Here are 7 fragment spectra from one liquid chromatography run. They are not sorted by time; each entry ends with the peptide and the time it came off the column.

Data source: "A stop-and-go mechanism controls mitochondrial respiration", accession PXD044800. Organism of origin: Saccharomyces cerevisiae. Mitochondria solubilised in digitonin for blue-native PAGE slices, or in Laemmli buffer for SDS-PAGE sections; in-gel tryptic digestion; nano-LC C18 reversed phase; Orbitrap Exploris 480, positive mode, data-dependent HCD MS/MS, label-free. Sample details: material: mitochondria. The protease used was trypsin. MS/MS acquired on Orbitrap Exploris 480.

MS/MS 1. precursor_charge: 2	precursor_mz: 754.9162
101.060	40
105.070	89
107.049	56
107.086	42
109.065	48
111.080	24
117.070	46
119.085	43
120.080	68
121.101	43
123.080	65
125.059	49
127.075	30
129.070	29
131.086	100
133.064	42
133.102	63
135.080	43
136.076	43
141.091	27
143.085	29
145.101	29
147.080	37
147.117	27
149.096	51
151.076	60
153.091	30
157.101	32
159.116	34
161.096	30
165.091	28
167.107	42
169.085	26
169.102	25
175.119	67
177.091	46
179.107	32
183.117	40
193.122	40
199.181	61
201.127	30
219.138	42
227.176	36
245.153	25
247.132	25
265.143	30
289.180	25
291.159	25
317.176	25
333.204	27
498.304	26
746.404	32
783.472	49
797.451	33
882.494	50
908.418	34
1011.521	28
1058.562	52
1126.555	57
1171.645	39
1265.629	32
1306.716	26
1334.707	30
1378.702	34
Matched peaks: y1 +R = 175.119; y7 = 882.494; y8 +E = 1011.521; y9 +D = 1126.555; b2 +IL = 227.176; b4 +RD = 498.304; b7 +EGL = 797.451; b9 +FN = 1058.562; b10 +L = 1171.645; b11 +Y = 1334.707; y10-NH3 = 1265.629; y11-NH3 = 1378.702; a2 = 199.181; a11 = 1306.716; precursor-NH3++ = 746.404; imm F = 120.080; imm Y = 136.076
Proposed peptide: ILRDEGLFNLYR
Estimated confidence: very high
Eluted at 110.9 min

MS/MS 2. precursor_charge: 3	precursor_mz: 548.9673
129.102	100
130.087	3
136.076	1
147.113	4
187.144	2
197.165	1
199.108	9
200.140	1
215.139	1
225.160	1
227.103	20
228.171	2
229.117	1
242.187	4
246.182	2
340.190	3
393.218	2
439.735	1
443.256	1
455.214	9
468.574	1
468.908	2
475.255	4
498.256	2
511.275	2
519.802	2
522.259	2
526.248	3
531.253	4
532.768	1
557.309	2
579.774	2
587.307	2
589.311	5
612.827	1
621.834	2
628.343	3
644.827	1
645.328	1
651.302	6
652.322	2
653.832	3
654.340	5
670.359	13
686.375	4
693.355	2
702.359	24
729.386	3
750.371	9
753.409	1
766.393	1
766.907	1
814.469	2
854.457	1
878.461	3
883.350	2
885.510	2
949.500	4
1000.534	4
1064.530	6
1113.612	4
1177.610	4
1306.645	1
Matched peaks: y1 +K = 147.113; y2 +V = 246.182; y3 +M(+15.99) = 393.218; y4 +E = 522.259; y5 +E = 651.302; y6 +V = 750.371; y7 +K = 878.461; y7++ = 439.735; y8 +A = 949.500; y8++ = 475.255; y9 +D = 1064.530; y9++ = 532.768; y10 +I = 1177.610; y10++ = 589.311; y11 +E = 1306.645; y11++ = 653.832; y12++ +P = 702.359; y12+++ = 468.574; y13+++ +K = 511.275; b2 +IK = 242.187; y1-H2O = 129.102; y1-NH3 = 130.087; y2-H2O = 228.171; y5-CH4SO = 587.307; y6-CH4SO = 686.375; y7-CH4SO = 814.469; y8-CH4SO = 885.510; y8-CH4SO++ = 443.256; y9-CH4SO = 1000.534; y10-CH4SO = 1113.612; y10-CH4SO++ = 557.309; y11-CH4SO++ = 621.834; y11-H2O++ = 644.827; y12-CH4SO++ = 670.359; y12-H2O++ = 693.355; b2-NH3 = 225.160; b6-NH3++ = 340.190; internal PEID = 455.214; internal PEIDA = 526.248; y12+++ M+1 = 468.908; y11-H2O++ M+1 = 645.328
Proposed peptide: IKPEIDAKVEEM(+15.99)VK
Estimated confidence: very high
Eluted at 66.0 min

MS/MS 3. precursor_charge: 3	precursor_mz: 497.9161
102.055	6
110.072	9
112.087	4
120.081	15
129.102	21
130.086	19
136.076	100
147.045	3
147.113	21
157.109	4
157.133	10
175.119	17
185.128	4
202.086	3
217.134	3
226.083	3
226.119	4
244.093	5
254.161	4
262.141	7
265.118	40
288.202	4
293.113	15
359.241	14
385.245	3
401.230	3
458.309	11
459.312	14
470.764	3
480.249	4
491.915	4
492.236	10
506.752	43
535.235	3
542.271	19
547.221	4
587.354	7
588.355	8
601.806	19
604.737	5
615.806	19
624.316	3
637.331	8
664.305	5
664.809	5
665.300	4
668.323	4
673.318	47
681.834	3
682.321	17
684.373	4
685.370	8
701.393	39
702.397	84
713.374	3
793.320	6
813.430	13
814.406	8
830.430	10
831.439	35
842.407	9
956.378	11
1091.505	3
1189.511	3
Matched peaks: y1 +K = 147.113; y2 +D = 262.141; y4 +AF = 480.249; y9 = 1091.505; y11++ +PF = 668.323; b2 +RP = 254.161; b3 +F = 401.230; b8++ = 506.752; b9++ +A = 542.271; b10++ +F = 615.806; b11++ +D = 673.318; y1-H2O = 129.102; y1-NH3 = 130.086; b11-H2O++ = 664.305; b11-NH3++ = 664.809; precursor-H2O+++ = 491.915; precursor-NH3+++ = 492.236; imm E = 102.055; imm R-NH3 = 112.087; imm F = 120.081
Proposed peptide: RPFPERNDAFDK
Estimated confidence: very high
Probably mixed in: YENEVALR [z=2] - y1 = 175.119; y2 = 288.202; b2 = 293.113; y3 = 359.241; y4 = 458.309; y5 = 587.354; y6 = 701.393
Eluted at 57.4 min

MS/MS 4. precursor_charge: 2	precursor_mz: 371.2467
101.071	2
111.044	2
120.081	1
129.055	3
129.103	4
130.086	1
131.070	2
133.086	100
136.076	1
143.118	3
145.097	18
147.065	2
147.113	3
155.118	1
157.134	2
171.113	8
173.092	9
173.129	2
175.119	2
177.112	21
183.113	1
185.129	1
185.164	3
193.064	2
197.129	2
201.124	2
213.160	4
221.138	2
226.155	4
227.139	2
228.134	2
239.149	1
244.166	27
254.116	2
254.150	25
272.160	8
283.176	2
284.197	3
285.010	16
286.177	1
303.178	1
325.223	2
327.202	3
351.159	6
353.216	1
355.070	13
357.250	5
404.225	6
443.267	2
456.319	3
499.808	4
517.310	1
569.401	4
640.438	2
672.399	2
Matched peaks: y1 +K = 147.113; y2 +P = 244.166; y3 +I = 357.250; y4 +V = 456.319; y5 +I = 569.401; y6 +A = 640.438; b2 +TA = 173.092; b3 +I = 286.177; y1-H2O = 129.103; y1-NH3 = 130.086; y2-H2O = 226.155; y2-NH3 = 227.139; a2 = 145.097; internal AIV = 284.197
Proposed peptide: TAIVIPK
Estimated confidence: very high
Eluted at 65.6 min

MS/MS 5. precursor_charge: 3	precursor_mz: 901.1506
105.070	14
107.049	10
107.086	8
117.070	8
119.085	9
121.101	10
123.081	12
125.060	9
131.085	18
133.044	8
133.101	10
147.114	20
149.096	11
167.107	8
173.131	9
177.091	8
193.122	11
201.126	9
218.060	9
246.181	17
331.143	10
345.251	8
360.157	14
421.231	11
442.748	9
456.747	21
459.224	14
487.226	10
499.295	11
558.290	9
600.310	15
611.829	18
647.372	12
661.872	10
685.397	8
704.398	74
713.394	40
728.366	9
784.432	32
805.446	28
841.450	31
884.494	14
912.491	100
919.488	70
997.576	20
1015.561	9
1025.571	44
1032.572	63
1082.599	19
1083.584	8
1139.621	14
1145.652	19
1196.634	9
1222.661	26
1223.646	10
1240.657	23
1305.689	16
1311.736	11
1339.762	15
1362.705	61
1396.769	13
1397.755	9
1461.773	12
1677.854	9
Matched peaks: y1 +K = 147.114; y2 +V = 246.181; y3 +V = 345.251; y3++ = 173.131; y6 +PFD = 704.398; y7 +T = 805.446; y8 +N = 919.488; y9 +L = 1032.572; y10 +L = 1145.652; y11 +C(+57.02) = 1305.689; y12 +G = 1362.705; y13 +V = 1461.773; y24++ = 1222.661; b4 = 487.226; b5 +L = 600.310; b6 +I = 713.394; b7 +A = 784.432; b8 +G = 841.450; b8++ = 421.231; b9 +A = 912.491; b9++ = 456.747; b10 +I = 1025.571; b11 +G = 1082.599; b12 +G = 1139.621; b13 +T = 1240.657; b15 +VG = 1396.769; y9-NH3 = 1015.561; b13-NH3 = 1223.646; b13-H2O++ = 611.829; a6 = 685.397; a9 = 884.494; a10 = 997.576; internal GC(+57.02) = 218.060; internal GC(+57.02)L = 331.143; internal PFD = 360.157; internal PFDV = 459.224; internal PFDVV = 558.290; imm C(cam) = 133.044
Proposed peptide: TRNDLIAGAIGGTVGC(+57.02)LLNTPFDVVK
Estimated confidence: very high
Eluted at 150.6 min

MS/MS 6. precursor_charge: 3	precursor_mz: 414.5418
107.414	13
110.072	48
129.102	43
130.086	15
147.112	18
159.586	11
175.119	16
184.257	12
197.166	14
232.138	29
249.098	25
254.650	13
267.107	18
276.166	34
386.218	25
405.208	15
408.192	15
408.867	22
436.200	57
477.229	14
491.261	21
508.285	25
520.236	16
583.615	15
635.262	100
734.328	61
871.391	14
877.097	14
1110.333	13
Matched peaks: y1 +R = 175.119; y2 +T = 276.166; y3 +E = 405.208; y4 +D = 520.236; y5 +D = 635.262; y6 +V = 734.328; y7 +H = 871.391; y7++ = 436.200; b4 = 508.285; b4++ = 254.650; b4-NH3 = 491.261; precursor-NH3+++ = 408.867; internal EH-H2O = 249.098; internal EH = 267.107; imm H = 110.072
Proposed peptide: KIEHVDDETR
Estimated confidence: very high
Eluted at 27.6 min

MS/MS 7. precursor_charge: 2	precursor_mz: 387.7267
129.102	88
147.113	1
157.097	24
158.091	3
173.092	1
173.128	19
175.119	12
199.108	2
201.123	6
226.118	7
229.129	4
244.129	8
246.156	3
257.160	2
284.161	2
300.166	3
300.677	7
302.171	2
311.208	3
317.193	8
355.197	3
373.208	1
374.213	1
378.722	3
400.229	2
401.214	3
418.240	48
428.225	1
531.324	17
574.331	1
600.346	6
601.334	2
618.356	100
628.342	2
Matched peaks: y1 +R = 175.119; y2 +A = 246.156; y3 +A = 317.193; y4 +T = 418.240; y5 +L = 531.324; y6 +S = 618.356; b2 +GV = 157.097; b3 +S = 244.129; y1-NH3 = 158.091; y2-NH3 = 229.129; y3-NH3 = 300.166; y4-H2O = 400.229; y4-NH3 = 401.214; y5-H2O++ = 257.160; y6-NH3 = 601.334; y6-H2O++ = 300.677; b3-H2O = 226.118; a2 = 129.102; precursor-H2O++ = 378.722; internal TA = 173.092; internal SL-CO = 173.128; internal SL = 201.123; internal SLT-H2O = 284.161; internal SLT = 302.171; internal SLTA = 373.208
Proposed peptide: GVSLTAAR
Estimated confidence: very high
Eluted at 47.0 min